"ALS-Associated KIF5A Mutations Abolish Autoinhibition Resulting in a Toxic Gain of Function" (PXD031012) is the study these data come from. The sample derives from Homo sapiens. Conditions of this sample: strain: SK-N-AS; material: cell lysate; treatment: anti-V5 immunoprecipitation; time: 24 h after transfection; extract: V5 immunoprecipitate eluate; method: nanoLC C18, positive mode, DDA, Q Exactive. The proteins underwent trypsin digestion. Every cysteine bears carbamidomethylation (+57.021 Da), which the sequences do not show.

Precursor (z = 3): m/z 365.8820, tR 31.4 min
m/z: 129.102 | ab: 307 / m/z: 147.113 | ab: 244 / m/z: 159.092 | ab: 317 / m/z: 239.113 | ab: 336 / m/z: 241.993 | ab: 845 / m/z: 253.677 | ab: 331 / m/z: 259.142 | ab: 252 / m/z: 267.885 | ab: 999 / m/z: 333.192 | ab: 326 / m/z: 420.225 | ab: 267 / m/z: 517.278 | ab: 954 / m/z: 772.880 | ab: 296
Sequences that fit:
1. VKTHLPSWK [0.99]
PTMs: none
Chemical formula: C52H82N14O12
Calculated monoisotopic mass: 1094.6237 Da
Matched intensity: 55%
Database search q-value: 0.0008
Organism: Homo sapiens
Peak assignments:
y4+: 517.278
TH internal: 239.113
y2+: 333.192
imm. W: 159.092
y1-H2O+: 129.102
y3+: 420.225
y4++: 259.142
y1+: 147.113